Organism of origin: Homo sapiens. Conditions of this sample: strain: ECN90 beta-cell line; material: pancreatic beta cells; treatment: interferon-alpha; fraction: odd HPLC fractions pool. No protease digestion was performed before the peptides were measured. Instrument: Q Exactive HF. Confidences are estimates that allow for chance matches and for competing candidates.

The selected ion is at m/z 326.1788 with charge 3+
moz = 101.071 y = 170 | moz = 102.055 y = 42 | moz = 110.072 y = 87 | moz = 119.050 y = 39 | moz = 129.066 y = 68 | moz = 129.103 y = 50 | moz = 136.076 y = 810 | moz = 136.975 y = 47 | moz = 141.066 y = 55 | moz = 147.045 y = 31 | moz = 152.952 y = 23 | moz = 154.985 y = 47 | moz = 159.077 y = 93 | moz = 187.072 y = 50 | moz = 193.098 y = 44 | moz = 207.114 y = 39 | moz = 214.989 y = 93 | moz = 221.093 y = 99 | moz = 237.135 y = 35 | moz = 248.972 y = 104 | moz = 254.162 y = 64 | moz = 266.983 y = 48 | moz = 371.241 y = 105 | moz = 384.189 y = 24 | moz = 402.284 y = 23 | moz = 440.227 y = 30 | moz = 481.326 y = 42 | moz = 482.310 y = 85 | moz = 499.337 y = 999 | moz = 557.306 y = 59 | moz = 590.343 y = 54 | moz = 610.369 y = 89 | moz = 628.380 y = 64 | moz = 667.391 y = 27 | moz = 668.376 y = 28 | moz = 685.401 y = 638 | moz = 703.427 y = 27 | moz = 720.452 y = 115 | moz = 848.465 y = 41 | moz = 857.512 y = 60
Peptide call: GAYGEPRVK
Posterior probability: 99%
Other possibilities: n/a
Mods: none
Formula: C43H69N13O13
Calculated mass: 975.5138 Da
Error: +0.8 ppm
Intensity explained: 77%
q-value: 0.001
Measured neutral mass: 975.515 Da
Explained peaks:
y3 402.284
y4 499.337
y5 628.380
y6 685.401
y7 848.465
b2 129.066
y1-H2O 129.103
y4-H2O 481.326
y4-NH3 482.310
y5-H2O 610.369
y6-H2O 667.391
y6-NH3 668.376
a2 101.071
internal GE-CO 159.077
internal GE 187.072
internal YG-CO 193.098
internal YG 221.093
internal PR 254.162
internal GEPR 440.227
imm. E 102.055
imm. Y 136.076